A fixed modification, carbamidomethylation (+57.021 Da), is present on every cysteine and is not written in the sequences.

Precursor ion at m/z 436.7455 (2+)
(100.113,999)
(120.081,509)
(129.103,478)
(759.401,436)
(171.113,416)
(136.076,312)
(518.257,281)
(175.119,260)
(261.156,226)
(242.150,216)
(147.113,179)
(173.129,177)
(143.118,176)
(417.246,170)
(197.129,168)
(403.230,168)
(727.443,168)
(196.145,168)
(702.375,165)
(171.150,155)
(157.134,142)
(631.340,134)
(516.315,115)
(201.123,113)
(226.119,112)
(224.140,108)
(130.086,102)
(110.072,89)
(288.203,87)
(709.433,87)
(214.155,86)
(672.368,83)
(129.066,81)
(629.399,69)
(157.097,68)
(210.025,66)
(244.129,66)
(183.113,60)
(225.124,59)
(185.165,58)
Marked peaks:
a(2): 143.118
b(2): 171.113
y(1): 175.119
a(3): 214.155
b(3)-H2O: 224.140
b(3): 242.150
y(3): 403.230
y(4): 518.257
y(5): 631.340
y(6): 702.375
y(7): 759.401
First choice: LGAIDVER
Match confidence: 0.99
Calculated mass: 871.4763 Da
Precursor error: +0.1 ppm
Matched intensity: 32%
Bond coverage: 6 of 7
Protein match: Copper-transporting ATPase 1 (ATP7A, Q04656)
Location: 247-254
Precursor neutral mass: 871.476 Da
Order taken from the database: V6-E7

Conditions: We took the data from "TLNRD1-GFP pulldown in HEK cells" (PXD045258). The sample analysed here came from Homo sapiens. The sample: strain: HEK293T; material: cell lysate; genotype: transient expression of GFP; treatment: GFP bait (control); medium: DMEM with 10% fetal bovine serum; extract: GFP-Trap pulldown. The digesting enzyme was trypsin. Data were collected with HCD fragmentation on Orbitrap Fusion Lumos.